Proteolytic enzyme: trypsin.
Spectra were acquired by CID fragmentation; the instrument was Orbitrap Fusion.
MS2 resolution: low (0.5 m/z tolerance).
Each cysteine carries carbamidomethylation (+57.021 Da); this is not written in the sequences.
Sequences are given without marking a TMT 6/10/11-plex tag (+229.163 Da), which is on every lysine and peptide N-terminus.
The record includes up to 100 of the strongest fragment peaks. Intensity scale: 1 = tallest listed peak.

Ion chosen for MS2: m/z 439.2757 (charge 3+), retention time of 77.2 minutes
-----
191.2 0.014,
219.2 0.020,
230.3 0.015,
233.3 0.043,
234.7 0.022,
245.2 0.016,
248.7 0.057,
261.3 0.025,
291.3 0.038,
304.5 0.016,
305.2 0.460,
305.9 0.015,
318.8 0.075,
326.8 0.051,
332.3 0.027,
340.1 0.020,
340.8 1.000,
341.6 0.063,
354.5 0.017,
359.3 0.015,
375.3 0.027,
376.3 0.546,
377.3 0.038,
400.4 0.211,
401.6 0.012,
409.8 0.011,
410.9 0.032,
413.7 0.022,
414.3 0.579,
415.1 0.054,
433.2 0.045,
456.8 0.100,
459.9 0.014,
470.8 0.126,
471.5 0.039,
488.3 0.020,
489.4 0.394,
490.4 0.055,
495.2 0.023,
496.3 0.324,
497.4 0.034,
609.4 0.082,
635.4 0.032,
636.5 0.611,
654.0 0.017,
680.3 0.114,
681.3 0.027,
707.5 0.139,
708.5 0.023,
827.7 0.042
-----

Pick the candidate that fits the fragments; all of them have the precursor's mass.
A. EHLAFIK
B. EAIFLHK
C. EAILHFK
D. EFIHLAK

The answer is EHLAFIK, option A.

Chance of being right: 0.99
Peaks accounted for: b4++ 340.8 | y3 636.5 | b5++ 414.3 | y1 376.3 | b3++ 305.2 | y2 489.4 | b2 496.3 | y4 707.5 | b6++ 470.8 | b4 680.3 | b3 609.4 | y3++ 318.8 | b2++ 248.7 | y2 M+1 490.4 | y1 M+1 377.3 | b2 M+1 497.4 | y5++ 410.9 | b4 M+1 681.3 | y4 M+1 708.5